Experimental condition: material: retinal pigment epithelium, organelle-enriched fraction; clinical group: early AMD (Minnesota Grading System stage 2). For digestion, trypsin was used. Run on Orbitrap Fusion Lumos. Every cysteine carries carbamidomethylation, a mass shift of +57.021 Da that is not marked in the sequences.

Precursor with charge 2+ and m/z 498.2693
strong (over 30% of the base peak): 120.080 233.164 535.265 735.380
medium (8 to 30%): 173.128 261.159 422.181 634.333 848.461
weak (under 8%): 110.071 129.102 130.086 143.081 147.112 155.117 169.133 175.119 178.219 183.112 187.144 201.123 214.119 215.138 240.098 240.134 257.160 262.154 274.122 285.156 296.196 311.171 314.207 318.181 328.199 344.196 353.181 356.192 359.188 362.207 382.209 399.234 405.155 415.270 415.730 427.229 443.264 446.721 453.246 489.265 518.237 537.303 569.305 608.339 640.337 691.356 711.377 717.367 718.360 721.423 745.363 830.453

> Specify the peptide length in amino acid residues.
8 residues.

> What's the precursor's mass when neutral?
(m/z − 1.00728) × 2 = 994.524 Da.

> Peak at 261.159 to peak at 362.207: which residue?
The gap is 101.048, which matches threonine (T), residue mass 101.048.

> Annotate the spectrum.
175.119  y1
262.154  y2
422.181  y3
535.265  y4
634.333  y5
735.380  y6
848.461  y7
261.159  b2
362.207  b3
405.155  y3-NH3
518.237  y4-NH3
717.367  y6-H2O
718.360  y6-NH3
359.188  y6-H2O^2+
830.453  y7-H2O
415.730  y7-H2O^2+
344.196  b3-H2O
443.264  b4-H2O
233.164  a2
489.265  precursor-H2O^2+
173.128  internal TV-CO
183.112  internal TV-H2O
187.144  internal LT-CO
201.123  internal TV
215.138  internal LT
274.122  internal LC
296.196  internal LTV-H2O
314.207  internal LTV
120.080  imm. F

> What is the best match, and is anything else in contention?
1. FLTVLCSR | 0.99